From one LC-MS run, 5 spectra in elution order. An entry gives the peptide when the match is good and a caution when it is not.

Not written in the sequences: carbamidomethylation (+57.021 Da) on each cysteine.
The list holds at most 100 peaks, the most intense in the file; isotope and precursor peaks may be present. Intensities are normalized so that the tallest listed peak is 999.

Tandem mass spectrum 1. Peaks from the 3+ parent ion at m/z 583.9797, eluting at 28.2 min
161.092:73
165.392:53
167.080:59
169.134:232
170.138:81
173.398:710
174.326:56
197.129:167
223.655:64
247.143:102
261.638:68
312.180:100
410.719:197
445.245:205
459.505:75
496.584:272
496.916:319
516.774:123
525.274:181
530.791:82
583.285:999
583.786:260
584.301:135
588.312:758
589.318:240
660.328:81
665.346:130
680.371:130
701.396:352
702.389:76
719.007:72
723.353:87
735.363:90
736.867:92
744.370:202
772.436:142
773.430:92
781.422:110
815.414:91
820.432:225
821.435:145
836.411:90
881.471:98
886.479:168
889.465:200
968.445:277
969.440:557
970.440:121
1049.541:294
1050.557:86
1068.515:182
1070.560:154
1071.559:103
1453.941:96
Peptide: TSLLHQPSNAINDALR (0.90)
Peak identities: 161.092 -> a2; 525.274 -> b10++; 588.312 -> y5; 589.318 -> y5 M+1; 680.371 -> b6; 701.396 -> y6; 723.353 -> b14-NH3++; 772.436 -> y7; 781.422 -> y14++; 886.479 -> y8; 1049.541 -> b10; 1070.560 -> y10; 1071.559 -> y10 M+1

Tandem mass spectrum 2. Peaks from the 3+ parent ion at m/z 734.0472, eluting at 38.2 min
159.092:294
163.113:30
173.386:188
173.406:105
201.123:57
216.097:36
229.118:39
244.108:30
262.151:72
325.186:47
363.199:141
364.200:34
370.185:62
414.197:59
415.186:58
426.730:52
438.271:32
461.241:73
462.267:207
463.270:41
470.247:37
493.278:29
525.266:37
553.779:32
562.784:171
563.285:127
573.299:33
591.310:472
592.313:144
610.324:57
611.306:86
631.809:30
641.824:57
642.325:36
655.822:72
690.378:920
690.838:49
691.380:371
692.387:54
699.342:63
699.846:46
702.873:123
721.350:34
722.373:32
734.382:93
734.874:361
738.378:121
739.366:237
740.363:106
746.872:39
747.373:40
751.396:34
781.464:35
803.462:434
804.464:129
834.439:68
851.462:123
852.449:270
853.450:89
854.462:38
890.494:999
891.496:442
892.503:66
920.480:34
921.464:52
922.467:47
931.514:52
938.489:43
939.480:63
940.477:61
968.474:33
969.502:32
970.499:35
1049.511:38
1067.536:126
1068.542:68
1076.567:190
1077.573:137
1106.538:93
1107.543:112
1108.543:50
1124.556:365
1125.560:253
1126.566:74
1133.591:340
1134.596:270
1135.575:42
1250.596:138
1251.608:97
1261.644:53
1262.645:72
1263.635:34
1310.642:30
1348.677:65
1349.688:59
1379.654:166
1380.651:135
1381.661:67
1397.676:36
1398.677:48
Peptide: TPSQPVQ[Deamidated]ISQGWSIVEVTSR (0.45); else TPSQ[Deamidated]PVQISQGWSIVEVTSR (0.45)
Peak identities, taking the likeliest candidate: 159.092 -> immonium W; 201.123 -> int IS; 216.097 -> int SQ; 229.118 -> int VQ[Deamidated]; 244.108 -> int GW; 262.151 -> y2; 325.186 -> int QPV; 363.199 -> y3; 364.200 -> y3 M+1; 414.197 -> b4; 462.267 -> y4; 463.270 -> y4 M+1; 573.299 -> y5-H2O; 591.310 -> y5; 592.313 -> y5 M+1; 610.324 -> b6; 690.378 -> y6; 691.380 -> y6 M+1; 692.387 -> y6 M+2; 721.350 -> b7-H2O; 722.373 -> y13-H2O++; 739.366 -> b7; 740.363 -> b7 M+1; 803.462 -> y7; 804.464 -> y7 M+1; 834.439 -> b8-H2O; 852.449 -> b8; 853.450 -> b8 M+1; 890.494 -> y8; 891.496 -> y8 M+1; 892.503 -> y8 M+2; 921.464 -> b9-H2O; 922.467 -> b9-H2O M+1; 939.480 -> b9; 940.477 -> b9 M+1; 1049.511 -> b10-H2O; 1067.536 -> b10; 1068.542 -> b10 M+1; 1076.567 -> y9; 1077.573 -> y9 M+1; 1106.538 -> b11-H2O; 1107.543 -> b11-NH3; 1108.543 -> b11-NH3 M+1; 1124.556 -> b11; 1125.560 -> b11 M+1; 1126.566 -> b11 M+2; 1133.591 -> y10; 1134.596 -> y10 M+1; 1261.644 -> y11; 1262.645 -> y11 M+1; 1310.642 -> b12; 1348.677 -> y12; 1349.688 -> y12 M+1; 1379.654 -> b13-H2O; 1380.651 -> b13-H2O M+1; 1381.661 -> b13-H2O M+2; 1397.676 -> b13; 1398.677 -> b13 M+1

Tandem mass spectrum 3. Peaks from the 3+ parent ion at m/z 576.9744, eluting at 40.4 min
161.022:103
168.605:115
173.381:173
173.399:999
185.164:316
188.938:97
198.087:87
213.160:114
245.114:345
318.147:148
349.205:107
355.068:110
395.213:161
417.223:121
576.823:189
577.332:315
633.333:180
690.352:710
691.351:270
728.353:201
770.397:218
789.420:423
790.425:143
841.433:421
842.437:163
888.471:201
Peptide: VIEDIEAAVVGM[Oxidation]LKPE (0.90)
Peak identities: 185.164 -> a2; 213.160 -> b2; 245.114 -> y2; 318.147 -> int GM[Oxidation]L; 395.213 -> y7++; 633.333 -> y5; 690.352 -> y6; 691.351 -> y6 M+1; 770.397 -> b7; 789.420 -> y7; 790.425 -> y7 M+1; 841.433 -> b8; 842.437 -> b8 M+1

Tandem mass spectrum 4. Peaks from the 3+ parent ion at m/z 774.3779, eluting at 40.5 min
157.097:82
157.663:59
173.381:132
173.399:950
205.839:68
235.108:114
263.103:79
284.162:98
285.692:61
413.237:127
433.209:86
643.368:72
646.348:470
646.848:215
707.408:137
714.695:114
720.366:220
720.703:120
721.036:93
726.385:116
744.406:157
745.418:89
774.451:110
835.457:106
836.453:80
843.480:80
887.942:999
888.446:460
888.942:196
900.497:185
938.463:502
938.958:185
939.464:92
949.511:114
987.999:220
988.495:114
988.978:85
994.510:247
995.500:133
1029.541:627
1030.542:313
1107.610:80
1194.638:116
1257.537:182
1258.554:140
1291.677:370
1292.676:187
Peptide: DFAVLDHGETDGLN[Deamidated]GAFSVLGGK with an M+1 precursor (0.35); else DFAVLDHGETDGLNGAFSVLGGK with an M+2 precursor (0.20)
Peak identities, taking the likeliest candidate: 235.108 -> a2; 263.103 -> b2; 433.209 -> b4; 707.408 -> y7; 835.457 -> y9; 836.453 -> y9 M+1; 1257.537 -> b12

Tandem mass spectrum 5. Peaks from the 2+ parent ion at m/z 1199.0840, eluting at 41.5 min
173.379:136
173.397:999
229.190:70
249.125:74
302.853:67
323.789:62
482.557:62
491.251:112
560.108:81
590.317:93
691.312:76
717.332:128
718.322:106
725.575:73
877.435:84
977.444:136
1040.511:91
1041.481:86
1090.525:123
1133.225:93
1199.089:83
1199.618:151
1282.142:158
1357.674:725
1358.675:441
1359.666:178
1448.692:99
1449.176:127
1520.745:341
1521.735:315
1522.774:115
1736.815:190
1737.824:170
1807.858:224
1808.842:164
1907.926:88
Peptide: TFLEVASEYPAVITSYNHVDAA (0.90)
Peak identities: 249.125 -> b2; 491.251 -> b4; 590.317 -> b5; 877.435 -> b8; 977.444 -> y9; 1040.511 -> b9; 1090.525 -> y10; 1199.089 -> precursor++; 1357.674 -> y13; 1358.675 -> y13 M+1; 1520.745 -> y14; 1521.735 -> y14 M+1; 1736.815 -> y16; 1737.824 -> y16 M+1; 1807.858 -> y17

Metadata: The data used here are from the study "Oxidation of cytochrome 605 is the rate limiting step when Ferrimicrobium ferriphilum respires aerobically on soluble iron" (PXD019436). Sample species: Ferrimicrobium acidiphilum DSM 19497. Proteins were digested with trypsin. MS2 spectra: HCD, acquired on Orbitrap Fusion.